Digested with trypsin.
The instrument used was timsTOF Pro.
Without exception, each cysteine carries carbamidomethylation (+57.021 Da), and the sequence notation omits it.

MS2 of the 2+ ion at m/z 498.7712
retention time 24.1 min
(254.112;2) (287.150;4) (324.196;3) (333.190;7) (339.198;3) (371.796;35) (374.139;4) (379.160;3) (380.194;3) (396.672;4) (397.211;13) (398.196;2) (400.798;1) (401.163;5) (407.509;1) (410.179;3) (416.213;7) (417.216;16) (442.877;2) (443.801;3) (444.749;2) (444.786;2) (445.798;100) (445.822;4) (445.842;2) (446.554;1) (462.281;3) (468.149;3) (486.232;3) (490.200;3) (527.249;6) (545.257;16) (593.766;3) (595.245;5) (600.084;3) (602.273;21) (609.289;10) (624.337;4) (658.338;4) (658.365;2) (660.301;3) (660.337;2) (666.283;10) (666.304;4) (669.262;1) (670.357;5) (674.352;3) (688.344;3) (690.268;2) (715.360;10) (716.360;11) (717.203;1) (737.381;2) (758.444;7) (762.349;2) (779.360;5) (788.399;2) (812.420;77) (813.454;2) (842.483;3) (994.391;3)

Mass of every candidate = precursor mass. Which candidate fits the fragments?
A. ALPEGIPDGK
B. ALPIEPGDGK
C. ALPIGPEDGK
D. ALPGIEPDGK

Pick D, ALPGIEPDGK. Count of matched b and y ions: 3 for A, 3 for B, 4 for C and 6 for D.

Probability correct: 99%
Matched peaks: 416.21 y4; 545.26 y5; 658.34 y6; 715.36 y7; 812.42 y8; 339.20 b4; 398.20 y4-H2O; 527.25 y5-H2O; 397.21 PGIE internal; 609.29 PGIEPD internal